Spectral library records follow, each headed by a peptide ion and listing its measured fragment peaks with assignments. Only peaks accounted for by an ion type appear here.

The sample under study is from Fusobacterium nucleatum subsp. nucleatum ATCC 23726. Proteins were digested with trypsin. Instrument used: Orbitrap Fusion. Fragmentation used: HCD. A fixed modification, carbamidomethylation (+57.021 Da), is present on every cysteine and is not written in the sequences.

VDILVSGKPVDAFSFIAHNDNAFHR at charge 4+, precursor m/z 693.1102
175.119 = 370 = y(1)
186.124 = 642 = internal GK
187.108 = 281 = a(2)
199.181 = 295 = internal IL-CO
201.124 = 311 = internal DI-CO
215.103 = 482 = b(2)
227.176 = 243 = internal IL
229.119 = 283 = internal DI
273.156 = 394 = internal SGK
310.177 = 421 = b(3)-H2O
312.156 = 290 = internal PVD
328.188 = 721 = b(3)
342.203 = 293 = internal DIL
383.194 = 314 = internal PVDA
441.272 = 228 = b(4)
505.732 = 356 = y(8)++
530.263 = 540 = internal PVDAF
644.328 = 424 = y(5)
759.355 = 304 = y(6)
873.398 = 739 = y(7)
881.410 = 288 = y(15)++
979.470 = 1000 = y(17)++
1010.457 = 792 = y(8)
1081.494 = 947 = y(9)
1194.577 = 297 = y(10)
1428.677 = 280 = y(12)
Confidence: 99%

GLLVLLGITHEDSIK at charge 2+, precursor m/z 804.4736
147.113 = 187 = y(1)
171.113 = 250 = b(2)
284.198 = 1000 = b(3)
355.272 = 167 = a(4)
383.266 = 382 = b(4)
397.282 = 172 = internal LLGI
728.358 = 203 = y(6)
829.408 = 298 = y(7)
999.513 = 661 = y(9)
1112.598 = 385 = y(10)
1225.682 = 319 = y(11)
Confidence: 99%